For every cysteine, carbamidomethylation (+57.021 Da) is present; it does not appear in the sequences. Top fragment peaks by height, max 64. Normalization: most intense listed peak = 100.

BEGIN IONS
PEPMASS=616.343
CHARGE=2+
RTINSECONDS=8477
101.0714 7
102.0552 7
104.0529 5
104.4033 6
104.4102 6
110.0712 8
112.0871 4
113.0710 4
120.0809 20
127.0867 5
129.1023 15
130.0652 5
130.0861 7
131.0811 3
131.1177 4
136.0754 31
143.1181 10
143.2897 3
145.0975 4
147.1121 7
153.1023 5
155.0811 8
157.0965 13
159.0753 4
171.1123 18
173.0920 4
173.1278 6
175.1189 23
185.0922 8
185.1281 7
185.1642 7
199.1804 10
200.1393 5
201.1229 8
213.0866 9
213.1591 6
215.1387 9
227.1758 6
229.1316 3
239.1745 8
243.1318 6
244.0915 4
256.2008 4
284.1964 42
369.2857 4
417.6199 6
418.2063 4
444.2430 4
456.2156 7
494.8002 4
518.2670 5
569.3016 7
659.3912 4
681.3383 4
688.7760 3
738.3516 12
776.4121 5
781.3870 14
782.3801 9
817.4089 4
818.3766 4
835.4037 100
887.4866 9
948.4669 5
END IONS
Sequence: LGLIPGYGGTQR - near certain
Modified residues: none; Formula: C55H90N16O16; Bond coverage: 6 of 11; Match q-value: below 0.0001; Source protein: Enoyl-CoA hydratase/isomerase family protein (L490_4586, A0ABR4RK04); Location: 133-144; Protein's organism: Bordetella bronchiseptica; Order not shown by the fragments: L1-G2, G6-Y7, G8-Q11
Annotation: 101.0714 is imm. Q | 112.0871 is imm. R-NH3 | 127.0867 is PG-CO internal | 131.0811 is GT-CO internal | 136.0754 is imm. Y | 143.1181 is a2 | 153.1023 is b2-H2O | 155.0811 is PG internal | 159.0753 is GT internal | 171.1123 is b2 | 175.1189 is y1 | 199.1804 is LI-CO internal | 227.1758 is LI internal | 256.2008 is a3 | 284.1964 is b3 | 418.2063 is y8^2+ | 518.2670 is y5 | 738.3516 is y7 | 818.3766 is y8-NH3 | 835.4037 is y8

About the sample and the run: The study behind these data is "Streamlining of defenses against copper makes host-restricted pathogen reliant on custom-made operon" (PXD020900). The sample was obtained from Bordetella bronchiseptica. Experimental condition: material: cells; medium: Stainer-Scholte medium. Enzyme used for proteolysis: trypsin. The mass spectrometer used for acquisition was Q Exactive.